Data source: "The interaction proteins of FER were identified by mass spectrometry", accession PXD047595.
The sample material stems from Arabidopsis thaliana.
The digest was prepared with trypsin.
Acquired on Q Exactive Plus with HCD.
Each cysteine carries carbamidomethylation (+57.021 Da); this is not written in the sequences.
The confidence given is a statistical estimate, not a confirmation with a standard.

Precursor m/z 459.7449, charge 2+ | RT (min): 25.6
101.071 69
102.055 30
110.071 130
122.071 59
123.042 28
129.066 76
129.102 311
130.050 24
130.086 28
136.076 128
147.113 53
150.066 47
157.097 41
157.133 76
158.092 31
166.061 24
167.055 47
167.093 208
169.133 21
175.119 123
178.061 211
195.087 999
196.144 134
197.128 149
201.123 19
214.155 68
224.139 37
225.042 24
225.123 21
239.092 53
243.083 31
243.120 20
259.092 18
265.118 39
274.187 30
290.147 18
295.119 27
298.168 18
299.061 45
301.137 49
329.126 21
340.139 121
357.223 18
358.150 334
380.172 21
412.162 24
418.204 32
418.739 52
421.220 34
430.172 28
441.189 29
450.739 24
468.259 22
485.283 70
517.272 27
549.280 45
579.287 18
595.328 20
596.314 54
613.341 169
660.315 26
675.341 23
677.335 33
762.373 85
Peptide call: QIQQM[Oxidation]VR
Certainty: probable, 90%
Modifications: oxidation on M5
Molecular formula: C37H67N13O12S
Error: -0.0 ppm
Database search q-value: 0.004
Order taken from the database: Q1-I2
Ions assigned: [(175.119, "y1"), (274.187, "y2"), (421.220, "y3"), (549.280, "y4"), (677.335, "y5"), (158.092, "y1-17"), (357.223, "y3-64"), (485.283, "y4-64"), (613.341, "y5-64"), (660.315, "y5-17"), (224.139, "b2-18"), (225.123, "b2-17"), (101.071, "a1"), (214.155, "a2"), (450.739, "p-18(2+)")]